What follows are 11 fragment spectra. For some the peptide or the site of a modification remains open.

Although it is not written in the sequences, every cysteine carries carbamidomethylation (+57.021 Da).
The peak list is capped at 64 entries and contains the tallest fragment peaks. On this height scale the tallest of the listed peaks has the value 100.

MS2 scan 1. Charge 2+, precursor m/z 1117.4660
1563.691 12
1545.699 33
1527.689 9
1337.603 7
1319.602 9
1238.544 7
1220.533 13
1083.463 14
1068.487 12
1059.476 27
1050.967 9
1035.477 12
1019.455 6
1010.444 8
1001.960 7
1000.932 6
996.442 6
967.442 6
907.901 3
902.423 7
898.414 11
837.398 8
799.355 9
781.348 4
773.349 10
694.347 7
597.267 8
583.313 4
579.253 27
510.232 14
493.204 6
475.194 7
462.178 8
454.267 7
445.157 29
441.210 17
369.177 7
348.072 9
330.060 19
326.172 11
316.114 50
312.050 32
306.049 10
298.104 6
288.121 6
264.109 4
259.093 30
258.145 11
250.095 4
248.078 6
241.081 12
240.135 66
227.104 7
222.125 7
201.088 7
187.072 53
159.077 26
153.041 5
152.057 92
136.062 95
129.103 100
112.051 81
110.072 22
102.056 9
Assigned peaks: y4 (441.210); b2 (187.072); b3 (316.114); b4 (445.157); b7 (799.355); b8 (898.414); b9 (1035.477); b13 (1337.603); y5-H3PO4 (510.232); y6-H3PO4 (597.267); y13-H3PO4 (1238.544); y16-H3PO4 (1563.691); b3-H2O (298.104); b13-H2O (1319.602); a2 (159.077); a3 (288.121); parent-H3PO4 2+ (1068.487); internal PEV (326.172); internal KPEV (454.267); Imm-E (102.056); Imm-H (110.072)
Leading candidate: DAEEKPEVHSGSATTSS[+79.9663]HGEV, probability 55% or DAEEKPEVHSGSATTS[+79.9663]SHGEV, probability 20% or DAEEKPEVHSGSATT[+79.9663]SSHGEV, probability 10% or DAEEKPEVHS[+79.9663]GSATTSSHGEV, probability 5%
Same sequence; the site is what is uncertain.
Protein's organism: Neurospora crassa

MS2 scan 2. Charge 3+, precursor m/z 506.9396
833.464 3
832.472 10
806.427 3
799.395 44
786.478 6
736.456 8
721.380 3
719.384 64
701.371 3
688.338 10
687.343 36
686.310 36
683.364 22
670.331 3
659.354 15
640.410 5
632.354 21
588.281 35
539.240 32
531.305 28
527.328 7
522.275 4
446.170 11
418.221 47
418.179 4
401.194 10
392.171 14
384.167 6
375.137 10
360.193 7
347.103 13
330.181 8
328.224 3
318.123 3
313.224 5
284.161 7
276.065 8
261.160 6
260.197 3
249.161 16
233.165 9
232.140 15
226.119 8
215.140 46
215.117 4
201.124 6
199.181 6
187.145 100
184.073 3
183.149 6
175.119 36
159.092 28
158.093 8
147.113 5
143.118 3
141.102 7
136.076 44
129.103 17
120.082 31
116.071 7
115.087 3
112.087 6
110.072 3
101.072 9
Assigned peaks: y1 (175.119); y2 (232.140); y3 (418.221); y4 (531.305); y5 (632.354); y6 (719.384); y6 2+ (360.193); y7 (832.472); b3 (313.224); b5 (588.281); b6 (687.343); y1-NH3 (158.093); y2-NH3 (215.117); y3-NH3 (401.194); y6-H2O (701.371); b6-NH3 (670.331); a6 (659.354); internal ACD (347.103); internal ACDV (446.170); Imm-R-NH3 (112.087); Imm-W (159.092)
Leading candidate: KLACDVISTLWGR, probability 99%
Protein's organism: Neurospora crassa

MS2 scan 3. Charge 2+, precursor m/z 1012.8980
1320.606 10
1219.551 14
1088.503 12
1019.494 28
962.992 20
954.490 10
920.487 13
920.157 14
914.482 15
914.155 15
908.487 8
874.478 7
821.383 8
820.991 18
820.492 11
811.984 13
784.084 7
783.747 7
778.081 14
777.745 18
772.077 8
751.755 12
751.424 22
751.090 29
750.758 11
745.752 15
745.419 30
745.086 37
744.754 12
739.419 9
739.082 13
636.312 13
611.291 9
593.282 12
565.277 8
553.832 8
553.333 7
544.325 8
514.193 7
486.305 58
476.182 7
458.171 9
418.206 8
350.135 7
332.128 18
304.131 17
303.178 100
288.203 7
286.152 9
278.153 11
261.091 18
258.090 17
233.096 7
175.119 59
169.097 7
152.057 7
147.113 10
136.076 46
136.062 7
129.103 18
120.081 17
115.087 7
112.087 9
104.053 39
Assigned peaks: y1 (175.119); y2 (303.178); y3 (418.206); y4 (565.277); y5 (636.312); y9 (1019.494); b5 (476.182); y2-NH3 (286.152); y11-H3PO4 (1219.551); y12-H3PO4 (1320.606); b3-H2O (258.090); b5-H2O (458.171); internal AMT (304.131); internal MEA (332.128); Imm-M (104.053); Imm-R-NH3 (112.087); Imm-F (120.081)
Leading candidate: GSMEAMTMS[+79.9663]PTGQAFDQR, probability 98%
Protein's organism: Neurospora crassa

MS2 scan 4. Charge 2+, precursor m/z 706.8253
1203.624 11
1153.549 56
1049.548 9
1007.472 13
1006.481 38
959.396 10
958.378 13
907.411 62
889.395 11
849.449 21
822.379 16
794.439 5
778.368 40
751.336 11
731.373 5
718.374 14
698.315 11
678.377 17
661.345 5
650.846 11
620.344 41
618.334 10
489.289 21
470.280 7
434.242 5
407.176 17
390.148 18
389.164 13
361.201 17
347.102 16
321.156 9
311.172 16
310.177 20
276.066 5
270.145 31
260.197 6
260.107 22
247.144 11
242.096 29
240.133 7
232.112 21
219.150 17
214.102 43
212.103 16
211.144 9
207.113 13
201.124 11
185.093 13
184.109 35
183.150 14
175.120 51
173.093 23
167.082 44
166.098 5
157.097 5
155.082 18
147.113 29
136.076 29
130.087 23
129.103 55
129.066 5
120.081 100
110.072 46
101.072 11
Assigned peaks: y1 (175.120); y2 (361.201); y4 (618.334); y5 (778.368); y6 (907.411); y7 (1006.481); y8 (1153.549); b2 (260.107); b3 (407.176); y6-H2O (889.395); b2-H2O (242.096); b3-H2O (389.164); b3-NH3 (390.148); a1 (101.072); a2 (232.112); parent-NH3 2+ (698.315); internal FV-CO (219.150); internal FV (247.144); Imm-F (120.081)
Leading candidate: QMFVECEKWR, probability 99%
Protein's organism: Neurospora crassa

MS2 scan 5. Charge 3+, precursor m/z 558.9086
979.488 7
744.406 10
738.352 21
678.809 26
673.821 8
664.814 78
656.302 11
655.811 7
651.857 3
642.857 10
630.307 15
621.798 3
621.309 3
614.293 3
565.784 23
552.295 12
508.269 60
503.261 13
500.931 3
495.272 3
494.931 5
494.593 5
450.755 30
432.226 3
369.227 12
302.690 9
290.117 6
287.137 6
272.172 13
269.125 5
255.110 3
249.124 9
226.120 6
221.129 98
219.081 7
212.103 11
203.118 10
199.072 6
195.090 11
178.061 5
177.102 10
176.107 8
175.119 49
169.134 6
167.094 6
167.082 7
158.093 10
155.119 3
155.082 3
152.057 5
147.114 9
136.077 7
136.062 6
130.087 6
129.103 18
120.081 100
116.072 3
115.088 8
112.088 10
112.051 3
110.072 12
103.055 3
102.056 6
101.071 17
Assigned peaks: y1 (175.119); y3 (432.226); y4 (503.261); y6 (744.406); y7 2+ (450.755); y8 2+ (508.269); y9 2+ (565.784); y10 2+ (630.307); b2 (249.124); y1-NH3 (158.093); y2-NH3 (287.137); y5-NH3 (614.293); y10-H2O 2+ (621.309); y10-NH3 2+ (621.798); y11-H3PO4 2+ (664.814); y12-H3PO4 2+ (738.352); a2 (221.129); Imm-Q (101.071); Imm-E (102.056); Imm-R-NH3 (112.088); Imm-F (120.081)
Leading candidate: TFS[+79.9663]EDDRIQAQER, probability 99%
Protein's organism: Neurospora crassa

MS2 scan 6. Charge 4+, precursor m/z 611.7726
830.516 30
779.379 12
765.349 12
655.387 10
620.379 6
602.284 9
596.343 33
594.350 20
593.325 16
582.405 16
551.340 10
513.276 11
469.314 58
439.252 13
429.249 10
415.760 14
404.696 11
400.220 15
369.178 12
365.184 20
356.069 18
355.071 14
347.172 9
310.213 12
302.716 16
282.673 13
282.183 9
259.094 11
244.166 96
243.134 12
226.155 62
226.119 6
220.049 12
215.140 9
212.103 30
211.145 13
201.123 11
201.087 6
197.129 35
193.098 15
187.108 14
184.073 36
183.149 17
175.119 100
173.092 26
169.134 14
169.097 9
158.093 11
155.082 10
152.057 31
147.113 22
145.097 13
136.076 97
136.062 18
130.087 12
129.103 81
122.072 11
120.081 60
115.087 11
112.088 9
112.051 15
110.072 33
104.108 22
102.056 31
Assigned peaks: y1 (147.113); y2 (244.166); y4 (469.314); y5 (582.405); b2 2+ (129.103); b5 (602.284); b6 (765.349); y1-NH3 (130.087); y2-H2O (226.155); Imm-E (102.056); Imm-Y (136.076)
Leading candidate: KKDDDYAEEDS[+79.9663]DEELLPKPK, probability 65% or KKDDDY[+79.9663]AEEDSDEELLPKPK, probability 20%
Same sequence; the site is what is uncertain.
Protein's organism: Neurospora crassa

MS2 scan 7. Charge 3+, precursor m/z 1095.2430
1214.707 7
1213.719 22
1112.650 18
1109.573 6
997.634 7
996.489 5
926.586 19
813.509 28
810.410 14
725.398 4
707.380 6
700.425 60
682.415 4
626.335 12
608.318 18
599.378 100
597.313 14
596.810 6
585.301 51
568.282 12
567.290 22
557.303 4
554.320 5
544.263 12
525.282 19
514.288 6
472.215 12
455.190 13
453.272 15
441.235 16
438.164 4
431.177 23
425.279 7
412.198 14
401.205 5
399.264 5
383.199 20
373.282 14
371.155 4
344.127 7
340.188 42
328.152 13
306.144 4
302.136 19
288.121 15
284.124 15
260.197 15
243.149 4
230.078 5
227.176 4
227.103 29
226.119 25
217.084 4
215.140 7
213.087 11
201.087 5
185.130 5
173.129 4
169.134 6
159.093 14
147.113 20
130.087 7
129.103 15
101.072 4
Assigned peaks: y1 (147.113); y2 (260.197); y3 (373.282); y5 (599.378); y6 (700.425); y7 (813.509); y8 (926.586); y9 (997.634); y10 (1112.650); y11 (1213.719); b2 (230.078); b4 (472.215); b5 (585.301); b7 (810.410); b8 (996.489); b9 (1109.573); y1-H2O (129.103); y1-NH3 (130.087); y4-NH3 2+ (243.149); y6-H2O (682.415); b4-NH3 (455.190); b5-H2O (567.290); b10-H2O 2+ (596.810); a5 (557.303); internal AL (185.130); internal AE (201.087); internal LT (215.140); internal ES (217.084); internal PQ (226.119); internal PE (227.103); internal LL (227.176); internal ESA (288.121); internal TPE (328.152); internal PEL (340.188); internal ALLT (399.264); internal SAEI (401.205); internal PQW (412.198); internal LLTP (425.279); internal LTPE (441.235); internal PELI (453.272); internal LPQW (525.282); internal PQWLT (626.335); internal PQWLTV (725.398); Imm-Q (101.072); Imm-W (159.093)
Leading candidate: DNNKLPQWLTVMTESAEITDALLTPELIK, probability 99%
Protein's organism: Neurospora crassa

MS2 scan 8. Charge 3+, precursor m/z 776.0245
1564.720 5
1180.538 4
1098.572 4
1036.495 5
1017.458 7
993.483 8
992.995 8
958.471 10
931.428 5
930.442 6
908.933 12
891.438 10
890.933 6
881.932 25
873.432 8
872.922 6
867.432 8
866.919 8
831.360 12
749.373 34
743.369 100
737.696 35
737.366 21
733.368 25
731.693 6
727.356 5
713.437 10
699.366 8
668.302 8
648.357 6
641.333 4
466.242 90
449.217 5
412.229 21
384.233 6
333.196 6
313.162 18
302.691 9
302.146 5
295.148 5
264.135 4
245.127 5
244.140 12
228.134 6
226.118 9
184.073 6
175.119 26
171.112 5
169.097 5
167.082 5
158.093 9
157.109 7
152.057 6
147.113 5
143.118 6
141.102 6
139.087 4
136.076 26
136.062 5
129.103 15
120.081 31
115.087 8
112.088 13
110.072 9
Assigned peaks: y1 (175.119); y4 (466.242); y6 (668.302); y7 (831.360); y8 (930.442); y9 (1017.458); y10 (1180.538); y16 2+ (908.933); y17 2+ (958.471); b2 (244.140); y1-H2O (157.109); y1-NH3 (158.093); y2-NH3 (245.127); y3-NH3 (302.146); y4-NH3 (449.217); y18-H3PO4 2+ (992.995); y19-H3PO4 2+ (1036.495); b3-H3PO4 (313.162); b4-H3PO4 (412.229); b6-H3PO4 2+ (333.196); b13-H3PO4 2+ (699.366); b16-H3PO4 2+ (881.932); parent-H3PO4 3+ (743.369); internal PQ (226.118); Imm-R-NH3 (112.088); Imm-F (120.081); Imm-Y (136.076)
Leading candidate: RSS[+79.9663]VPRPQSAYSVYSDFGSR, probability 90% or RS[+79.9663]SVPRPQSAYSVYSDFGSR, probability 10%
Same sequence; the site is what is uncertain.
Protein's organism: Neurospora crassa

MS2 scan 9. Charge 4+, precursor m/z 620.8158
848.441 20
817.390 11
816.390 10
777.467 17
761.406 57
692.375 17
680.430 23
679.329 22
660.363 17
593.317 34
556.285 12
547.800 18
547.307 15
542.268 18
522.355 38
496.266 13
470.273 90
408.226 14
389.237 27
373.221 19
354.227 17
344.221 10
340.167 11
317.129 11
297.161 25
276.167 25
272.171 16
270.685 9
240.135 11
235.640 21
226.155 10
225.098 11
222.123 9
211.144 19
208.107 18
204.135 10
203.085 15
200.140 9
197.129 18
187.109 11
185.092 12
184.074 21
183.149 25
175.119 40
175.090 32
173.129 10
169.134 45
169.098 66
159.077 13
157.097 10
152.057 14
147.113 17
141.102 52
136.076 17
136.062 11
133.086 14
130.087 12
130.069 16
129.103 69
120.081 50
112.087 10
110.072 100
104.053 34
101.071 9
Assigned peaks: y1 (175.119); y4 (496.266); y5 (593.317); y5 2+ (297.161); y6 3+ (222.123); y7 (761.406); y8 (848.441); b2 (169.098); b5-H2O (408.226); a2 (141.102); internal PAA (240.135); Imm-H (110.072); Imm-R-NH3 (112.087)
Leading candidate: APVSAS[+79.9663]PLLPRSPAAHSPAPPHSR, probability 40% or APVSASPLLPRS[+79.9663]PAAHSPAPPHSR, probability 25% or APVS[+79.9663]ASPLLPRSPAAHSPAPPHSR, probability 20%
Same sequence; the site is what is uncertain.
Protein's organism: Neurospora crassa

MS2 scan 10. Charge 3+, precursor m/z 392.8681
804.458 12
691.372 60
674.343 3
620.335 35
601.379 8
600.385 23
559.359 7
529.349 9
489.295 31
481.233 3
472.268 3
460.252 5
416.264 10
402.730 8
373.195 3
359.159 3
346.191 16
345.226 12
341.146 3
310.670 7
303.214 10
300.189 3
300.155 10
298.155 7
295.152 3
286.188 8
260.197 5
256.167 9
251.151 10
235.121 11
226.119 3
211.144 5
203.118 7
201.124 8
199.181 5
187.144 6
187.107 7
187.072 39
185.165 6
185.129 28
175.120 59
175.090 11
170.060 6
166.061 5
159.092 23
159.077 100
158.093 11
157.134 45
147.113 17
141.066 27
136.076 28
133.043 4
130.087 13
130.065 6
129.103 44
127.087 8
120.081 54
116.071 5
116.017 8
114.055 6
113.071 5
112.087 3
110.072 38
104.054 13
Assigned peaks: y1 (175.120); y2 (303.214); y3 (489.295); y4 (620.335); y4 2+ (310.670); y5 (691.372); y5 2+ (346.191); y6 (804.458); y6 2+ (402.730); b2 (187.072); y1-NH3 (158.093); y2-NH3 (286.188); y3-NH3 (472.268); y5-NH3 (674.343); a2 (159.077); internal AL-CO (157.134); internal AL (185.129); internal ALA (256.167); internal DAL (300.155); Imm-M (104.054); Imm-R-NH3 (112.087); Imm-W (159.092)
Leading candidate: DADALAMWKR, probability 99%
Protein's organism: Neurospora crassa

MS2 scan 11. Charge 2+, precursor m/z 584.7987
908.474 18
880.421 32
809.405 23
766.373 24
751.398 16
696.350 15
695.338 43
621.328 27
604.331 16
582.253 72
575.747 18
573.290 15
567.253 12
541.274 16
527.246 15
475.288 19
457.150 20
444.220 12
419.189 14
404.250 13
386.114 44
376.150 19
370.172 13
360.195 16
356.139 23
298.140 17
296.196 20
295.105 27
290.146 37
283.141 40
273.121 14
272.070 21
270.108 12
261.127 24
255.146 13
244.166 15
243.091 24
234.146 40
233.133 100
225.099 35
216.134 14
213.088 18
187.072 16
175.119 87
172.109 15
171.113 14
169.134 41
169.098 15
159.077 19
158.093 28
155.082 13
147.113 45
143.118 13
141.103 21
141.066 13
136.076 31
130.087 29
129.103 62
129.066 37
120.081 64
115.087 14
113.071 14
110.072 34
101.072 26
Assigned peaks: y1 (147.113); y5 (621.328); y7 (809.405); y8 (908.474); b2 (261.127); b3 (360.195); y1-H2O (129.103); y1-NH3 (130.087); b3-CH4SO (296.196); a2 (233.133); Imm-Y (136.076)
Leading candidate: M[+15.9949]IVTSPDYVK, probability 90%
Protein's organism: Neurospora crassa

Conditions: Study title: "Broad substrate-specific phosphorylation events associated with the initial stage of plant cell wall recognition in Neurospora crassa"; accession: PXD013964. The sample was obtained from Neurospora crassa. Enzymatic digestion was performed using trypsin. Note that the instrument was Q Exactive.